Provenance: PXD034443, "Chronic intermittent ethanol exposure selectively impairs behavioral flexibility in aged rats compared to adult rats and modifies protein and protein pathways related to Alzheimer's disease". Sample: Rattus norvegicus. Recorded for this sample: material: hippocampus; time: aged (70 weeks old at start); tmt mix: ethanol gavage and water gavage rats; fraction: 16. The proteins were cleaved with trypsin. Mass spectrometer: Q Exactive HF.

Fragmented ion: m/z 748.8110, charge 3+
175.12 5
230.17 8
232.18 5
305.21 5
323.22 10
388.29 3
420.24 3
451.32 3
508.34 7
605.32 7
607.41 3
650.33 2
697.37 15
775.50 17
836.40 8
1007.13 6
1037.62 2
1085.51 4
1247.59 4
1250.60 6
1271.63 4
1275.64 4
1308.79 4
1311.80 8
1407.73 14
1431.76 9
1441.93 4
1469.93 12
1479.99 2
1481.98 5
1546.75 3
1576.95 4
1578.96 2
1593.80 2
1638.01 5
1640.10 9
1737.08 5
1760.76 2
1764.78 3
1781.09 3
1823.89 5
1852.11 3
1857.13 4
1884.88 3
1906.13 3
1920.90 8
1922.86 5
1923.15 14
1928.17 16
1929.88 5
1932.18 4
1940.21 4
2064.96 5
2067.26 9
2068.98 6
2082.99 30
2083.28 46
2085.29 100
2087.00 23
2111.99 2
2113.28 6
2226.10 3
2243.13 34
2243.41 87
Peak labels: y1 451.32 | y2 508.34 | y3 607.41 | y5 775.50 | y7 1640.10 | b4 605.32 | b5 1037.62 | b6 1469.93 | b8 1638.01 | b9 1737.08 | a6 1441.93 | tag ion 305.21
Interpretation: (+304.21)-GAGDK(+304.21)K(+304.21)PAVGK(+304.21) (confidence 90%)
Formula: C76[13C]28H178N18[15N]8O26; Monoisotopic mass: 2243.4108 Da; Mass error: +0.2 ppm; Share of listed intensity explained: 12%; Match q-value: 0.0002; Order not fixed by the main ion series: G1-D4, P7-A8